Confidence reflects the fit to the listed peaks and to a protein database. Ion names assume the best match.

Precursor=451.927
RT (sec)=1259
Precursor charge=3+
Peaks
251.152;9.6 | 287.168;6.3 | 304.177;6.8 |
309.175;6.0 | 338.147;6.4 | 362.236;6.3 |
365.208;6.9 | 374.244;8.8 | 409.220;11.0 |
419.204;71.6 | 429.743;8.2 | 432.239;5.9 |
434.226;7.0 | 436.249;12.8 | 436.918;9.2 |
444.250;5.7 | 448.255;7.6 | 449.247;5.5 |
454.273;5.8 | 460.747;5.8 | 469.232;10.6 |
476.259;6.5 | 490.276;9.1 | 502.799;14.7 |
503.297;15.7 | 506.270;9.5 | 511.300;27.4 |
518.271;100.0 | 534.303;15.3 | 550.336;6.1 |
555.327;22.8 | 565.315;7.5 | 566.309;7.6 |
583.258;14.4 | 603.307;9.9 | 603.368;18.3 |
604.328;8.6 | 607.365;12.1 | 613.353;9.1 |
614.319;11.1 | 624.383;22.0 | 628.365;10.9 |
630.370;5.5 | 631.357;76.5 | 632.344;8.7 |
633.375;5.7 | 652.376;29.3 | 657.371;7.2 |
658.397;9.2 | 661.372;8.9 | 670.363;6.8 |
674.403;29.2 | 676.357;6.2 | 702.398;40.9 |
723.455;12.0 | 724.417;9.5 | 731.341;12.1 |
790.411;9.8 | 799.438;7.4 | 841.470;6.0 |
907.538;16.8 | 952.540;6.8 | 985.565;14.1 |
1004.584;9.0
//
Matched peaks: y4+ at 555.327 | y5+ at 652.376 | b2+ at 304.177 | b3+ at 419.204 | b4+ at 518.271 | b5+ at 631.357 | b6+ at 702.398 | b7+ at 799.438 | b10++ at 604.328 | b5-H2O+ at 613.353 | b5-NH3+ at 614.319 | a4+ at 490.276 | a6+ at 674.403 | int H(cam)LT at 409.220 | int LAPH(cam) at 476.259 | int PH(cam)LT at 506.270
Ranking: {"RFDVLAPH(cam)LTK": "70%", "other": "30%"}
Neutral mass: 1352.759 Da

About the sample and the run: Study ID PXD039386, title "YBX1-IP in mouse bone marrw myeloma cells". The sample analysed here came from Mus musculus. Experimental condition: material: bone marrow myeloma cells; treatment: immunoprecipitation with anti-YBX1 antibody; extract: YBX1 immunoprecipitate, in-gel trypsin digest. Enzymatic digestion was performed using trypsin. Precursors were fragmented using CID; instrument: Q Exactive HF.